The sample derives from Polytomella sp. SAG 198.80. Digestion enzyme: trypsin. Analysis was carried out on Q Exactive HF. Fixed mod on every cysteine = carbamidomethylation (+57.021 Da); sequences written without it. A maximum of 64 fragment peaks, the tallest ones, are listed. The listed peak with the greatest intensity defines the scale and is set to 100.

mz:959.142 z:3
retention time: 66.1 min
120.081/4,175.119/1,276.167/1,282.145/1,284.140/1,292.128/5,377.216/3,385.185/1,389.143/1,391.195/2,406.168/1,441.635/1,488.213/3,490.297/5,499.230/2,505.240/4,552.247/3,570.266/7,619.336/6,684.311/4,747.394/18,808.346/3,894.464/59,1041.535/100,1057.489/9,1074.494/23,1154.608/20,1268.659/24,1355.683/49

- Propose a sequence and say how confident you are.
  SGFVNPWTNAPTTFSNLFFQELTTR
Match confidence: 99%

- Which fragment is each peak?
  y(1) at 175.119 | y(2) at 276.167 | y(3) at 377.216 | y(4) at 490.297 | y(5) at 619.336 | y(6) at 747.394 | y(7) at 894.464 | y(8) at 1041.535 | y(9) at 1154.608 | y(10) at 1268.659 | y(11) at 1355.683 | b(3) at 292.128 | b(4) at 391.195 | b(5) at 505.240 | b(10) at 1074.494 | b(5)-NH3 at 488.213 | b(10)-NH3 at 1057.489 | internal-PW at 284.140 | internal-PWT at 385.185 | internal-NPWT at 499.230 | internal-FFQE at 552.247 | internal-PWTNA at 570.266 | immonium F at 120.081